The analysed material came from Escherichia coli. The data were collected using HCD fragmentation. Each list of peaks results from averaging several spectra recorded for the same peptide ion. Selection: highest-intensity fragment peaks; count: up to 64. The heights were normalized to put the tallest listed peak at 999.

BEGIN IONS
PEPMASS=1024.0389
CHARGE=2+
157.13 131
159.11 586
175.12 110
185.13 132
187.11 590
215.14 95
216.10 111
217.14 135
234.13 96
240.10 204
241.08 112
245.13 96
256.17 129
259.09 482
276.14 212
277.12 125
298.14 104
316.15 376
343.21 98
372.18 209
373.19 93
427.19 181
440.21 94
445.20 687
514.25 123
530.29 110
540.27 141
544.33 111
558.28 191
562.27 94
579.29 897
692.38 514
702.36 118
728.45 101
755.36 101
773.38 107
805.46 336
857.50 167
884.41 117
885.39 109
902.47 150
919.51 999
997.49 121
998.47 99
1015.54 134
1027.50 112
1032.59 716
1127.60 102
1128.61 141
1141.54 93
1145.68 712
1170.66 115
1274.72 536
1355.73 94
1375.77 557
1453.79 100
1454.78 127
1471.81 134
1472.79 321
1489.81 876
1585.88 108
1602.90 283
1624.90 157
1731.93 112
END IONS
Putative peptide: SVEELNTELLNLLREQF (high, 99%)
Chemical formula: C90H147N23O31
Calculated monoisotopic mass: 2046.0633 Da
Cleavages seen: 13 of 16
Fragment ions:
ion	m/z
a2	159.11
b2	187.11
internal NT	216.10
internal EE-18	241.08
internal EE	259.09
y2-18	276.14
y2-17	277.12
b3-18	298.14
b3	316.15
internal EEL	372.18
b4-18	427.19
b4	445.20
a5	530.29
b5-18	540.27
b5	558.28
y4-17	562.27
y4	579.29
y5	692.38
b7-18	755.36
b7	773.38
y6	805.46
b8-18	884.41
b8-17	885.39
y7	919.51
b9-18	997.49
b9-17	998.47
prec-17^2+	1015.54
y8	1032.59
y9	1145.68
y10	1274.72
b12	1355.73
y11	1375.77
y12-18	1471.81
y12-17	1472.79
y12	1489.81
y13-17	1585.88
y13	1602.90
b14	1624.90
y14	1731.93